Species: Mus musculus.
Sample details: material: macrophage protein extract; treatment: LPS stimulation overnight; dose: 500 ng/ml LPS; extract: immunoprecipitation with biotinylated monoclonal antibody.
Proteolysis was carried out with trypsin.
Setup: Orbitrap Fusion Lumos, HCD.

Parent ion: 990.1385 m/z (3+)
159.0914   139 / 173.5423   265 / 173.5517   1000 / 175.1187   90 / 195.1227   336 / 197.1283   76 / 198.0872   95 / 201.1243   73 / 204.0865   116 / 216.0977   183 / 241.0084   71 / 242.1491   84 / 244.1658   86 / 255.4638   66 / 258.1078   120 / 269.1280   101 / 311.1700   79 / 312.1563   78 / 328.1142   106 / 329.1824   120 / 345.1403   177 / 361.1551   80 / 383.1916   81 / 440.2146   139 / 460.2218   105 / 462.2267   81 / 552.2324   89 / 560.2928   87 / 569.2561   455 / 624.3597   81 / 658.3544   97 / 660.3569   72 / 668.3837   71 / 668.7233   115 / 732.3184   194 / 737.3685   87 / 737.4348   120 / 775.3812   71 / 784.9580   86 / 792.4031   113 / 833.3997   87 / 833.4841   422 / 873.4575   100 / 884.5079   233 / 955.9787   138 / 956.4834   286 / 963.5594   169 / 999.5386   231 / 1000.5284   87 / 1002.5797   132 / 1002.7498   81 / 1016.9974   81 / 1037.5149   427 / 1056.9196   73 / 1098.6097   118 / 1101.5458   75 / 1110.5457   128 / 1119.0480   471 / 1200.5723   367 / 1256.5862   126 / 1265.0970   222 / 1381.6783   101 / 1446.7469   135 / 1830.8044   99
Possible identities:
* (pyro)-QLSQEYYYAQQHNSFVDFLQAHLR (prob. 99%)
Modifications: cyclisation to pyroglutamate on the N-terminus | Calculated mass: 2967.3940 Da | Error: -0.1 ppm | Share of listed intensity explained: 53% | Bond coverage: 14 of 23 | From protein: E3 ubiquitin-protein ligase RNF213 (Rnf213, E9Q555) | Measured neutral mass: 2967.394 Da
Annotated peaks: {"175.1187": "y1", "197.1283": "a2", "198.0872": "internal SQ-H2O", "201.1243": "internal LS", "216.0977": "internal SQ", "242.1491": "internal LQ", "258.1078": "internal QE", "311.1700": "internal LSQ-H2O", "312.1563": "b3", "329.1824": "internal LSQ", "345.1403": "internal SQE", "440.2146": "b4", "552.2324": "b5-NH3", "569.2561": "b5", "624.3597": "y5", "658.3544": "y11-NH3 2+", "732.3184": "b6", "737.4348": "y6", "792.4031": "y13 2+", "884.5079": "y7", "955.9787": "y16 2+", "956.4834": "y16 2+ isotope", "999.5386": "y8", "1037.5149": "y17 2+", "1098.6097": "y9", "1110.5457": "y18-NH3 2+", "1119.0480": "y18 2+", "1200.5723": "y19 2+", "1256.5862": "y20-NH3 2+", "1265.0970": "y20 2+", "1446.7469": "y12"}